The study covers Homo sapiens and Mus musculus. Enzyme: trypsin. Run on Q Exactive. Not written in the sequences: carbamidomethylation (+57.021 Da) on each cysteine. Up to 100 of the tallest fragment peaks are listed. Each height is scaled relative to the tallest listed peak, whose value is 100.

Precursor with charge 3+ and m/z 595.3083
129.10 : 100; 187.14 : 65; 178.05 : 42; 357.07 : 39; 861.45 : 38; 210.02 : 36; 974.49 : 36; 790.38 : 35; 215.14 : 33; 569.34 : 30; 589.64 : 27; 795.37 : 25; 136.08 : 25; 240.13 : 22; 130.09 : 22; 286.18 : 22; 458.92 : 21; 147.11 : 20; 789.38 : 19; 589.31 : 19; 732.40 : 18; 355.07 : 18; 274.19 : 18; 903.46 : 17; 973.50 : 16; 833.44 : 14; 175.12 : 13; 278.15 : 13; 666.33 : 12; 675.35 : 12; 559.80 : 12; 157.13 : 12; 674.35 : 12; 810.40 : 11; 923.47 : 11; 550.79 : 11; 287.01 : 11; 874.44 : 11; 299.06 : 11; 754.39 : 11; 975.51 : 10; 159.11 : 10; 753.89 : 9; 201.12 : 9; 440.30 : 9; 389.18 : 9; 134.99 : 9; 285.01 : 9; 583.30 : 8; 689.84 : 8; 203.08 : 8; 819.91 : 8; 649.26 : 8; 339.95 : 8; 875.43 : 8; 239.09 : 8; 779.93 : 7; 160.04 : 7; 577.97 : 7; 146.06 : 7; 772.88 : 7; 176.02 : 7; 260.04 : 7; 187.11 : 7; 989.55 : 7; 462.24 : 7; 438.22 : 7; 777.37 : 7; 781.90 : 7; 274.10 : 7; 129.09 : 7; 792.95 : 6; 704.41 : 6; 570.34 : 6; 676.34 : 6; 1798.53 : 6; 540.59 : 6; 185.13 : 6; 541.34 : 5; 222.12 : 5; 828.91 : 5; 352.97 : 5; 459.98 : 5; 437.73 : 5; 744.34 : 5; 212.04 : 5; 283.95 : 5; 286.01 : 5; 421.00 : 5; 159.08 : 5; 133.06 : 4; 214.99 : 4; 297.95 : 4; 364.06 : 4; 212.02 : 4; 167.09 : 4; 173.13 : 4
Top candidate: ARIVEYEKEMEKMK
Match probability: 0.99
Mods: none; Mass error: +1.3 ppm; Intensity explained: 36%; Bonds covered: 9 of 13; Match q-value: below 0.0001; Source protein: ATP synthase peripheral stalk subunit d, mitochondrial (ATP5PD, O75947); Position in protein: 110-123; Organism: Homo sapiens
Annotation:
mz,ion
129.10,y1-H2O
130.09,y1-NH3
136.08,imm Y
147.11,y1
278.15,y2
389.18,y6-H2O 2+
440.30,b4
462.24,y7 2+
541.34,a5
550.79,b9-H2O 2+
559.80,b9 2+
569.34,b5
589.31,precursor-H2O 3+
589.64,precursor-NH3 3+
666.33,y5
689.84,b11 2+
704.41,a6
732.40,b6
753.89,b12 2+
754.39,b12 2+ isotope
777.37,y6-H2O
795.37,y6
810.40,b13-H2O 2+
861.45,b7
923.47,y7
989.55,b8